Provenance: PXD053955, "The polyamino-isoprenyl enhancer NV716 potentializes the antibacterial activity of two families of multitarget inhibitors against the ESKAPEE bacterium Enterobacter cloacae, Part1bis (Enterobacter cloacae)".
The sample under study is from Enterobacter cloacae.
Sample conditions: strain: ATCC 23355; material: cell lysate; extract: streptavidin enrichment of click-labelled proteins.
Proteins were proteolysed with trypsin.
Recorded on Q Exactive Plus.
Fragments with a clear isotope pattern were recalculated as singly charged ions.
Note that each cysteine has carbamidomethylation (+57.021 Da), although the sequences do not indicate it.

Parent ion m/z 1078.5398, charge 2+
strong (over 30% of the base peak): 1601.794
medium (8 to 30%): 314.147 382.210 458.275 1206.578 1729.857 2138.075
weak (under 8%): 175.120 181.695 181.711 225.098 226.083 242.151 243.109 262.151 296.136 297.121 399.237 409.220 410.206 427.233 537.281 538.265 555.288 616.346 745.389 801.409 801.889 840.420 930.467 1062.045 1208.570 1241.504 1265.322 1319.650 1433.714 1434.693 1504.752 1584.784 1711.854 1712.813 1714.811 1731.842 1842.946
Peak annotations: 175.120 [y1 +R]; 262.151 [y2 +S]; 458.275 [y4 +PV]; 616.346 [y6 +GT]; 745.389 [y7 +E]; 930.467 [y9 +NA]; 1206.578 [y11 +EF]; 1319.650 [y12 +L]; 1433.714 [y13 +N]; 1504.752 [y14 +A]; 1601.794 [y15 +P]; 801.409 [y15^2+]; 1729.857 [y16 +Q]; 1842.946 [y17 +I]; 243.109 [b2 +QN]; 314.147 [b3 +A]; 427.233 [b4 +I]; 555.288 [b5 +Q]; 1584.784 [y15-NH3]; 1711.854 [y16-H2O]; 1712.813 [y16-NH3]; 225.098 [b2-H2O]; 226.083 [b2-NH3]; 296.136 [b3-H2O]; 297.121 [b3-NH3]; 409.220 [b4-H2O]; 410.206 [b4-NH3]; 537.281 [b5-H2O]; 538.265 [b5-NH3]; 399.237 [a4]; 242.151 [internal-IQ]
Best match: QNAIQPANLEFNAEGTPVSR
Estimated confidence: 99%
Mods: none | Molecular formula: C92H146N28O32 | Mass error: -0.3 ppm | Bond coverage: 14 of 19 | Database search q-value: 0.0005 | Species: Enterobacter cloacae | Observed mass: 2155.065 Da | Residues whose order the peaks leave open: Q1-N2, E10-F11, N12-A13, G15-T16, P17-V18